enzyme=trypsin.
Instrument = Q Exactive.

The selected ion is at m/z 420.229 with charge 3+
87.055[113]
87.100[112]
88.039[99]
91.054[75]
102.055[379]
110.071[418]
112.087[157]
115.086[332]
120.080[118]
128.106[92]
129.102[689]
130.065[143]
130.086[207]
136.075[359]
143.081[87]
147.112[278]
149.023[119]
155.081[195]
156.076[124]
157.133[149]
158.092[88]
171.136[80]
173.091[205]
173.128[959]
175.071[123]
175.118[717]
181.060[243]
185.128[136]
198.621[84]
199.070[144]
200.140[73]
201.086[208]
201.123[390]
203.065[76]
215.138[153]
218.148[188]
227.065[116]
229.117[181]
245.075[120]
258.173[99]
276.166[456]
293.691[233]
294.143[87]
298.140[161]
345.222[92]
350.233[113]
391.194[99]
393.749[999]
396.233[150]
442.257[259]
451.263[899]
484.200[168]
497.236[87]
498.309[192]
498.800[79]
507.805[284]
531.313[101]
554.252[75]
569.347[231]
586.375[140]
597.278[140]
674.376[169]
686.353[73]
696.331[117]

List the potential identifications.
EDLDSLAAIRR
Assignment confidence: 99%

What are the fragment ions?
175.12: y1; 258.17: y4++; 586.38: y5; 293.69: y5++; 350.23: y6++; 393.75: y7++; 451.26: y8++; 507.81: y9++; 245.08: b2; 158.09: y1-NH3; 498.31: y4-NH3; 569.35: y5-NH3; 442.26: y8-H2O++; 498.80: y9-H2O++; 227.07: b2-H2O; 102.06: a1; 88.04: imm. D; 112.09: imm. R-NH3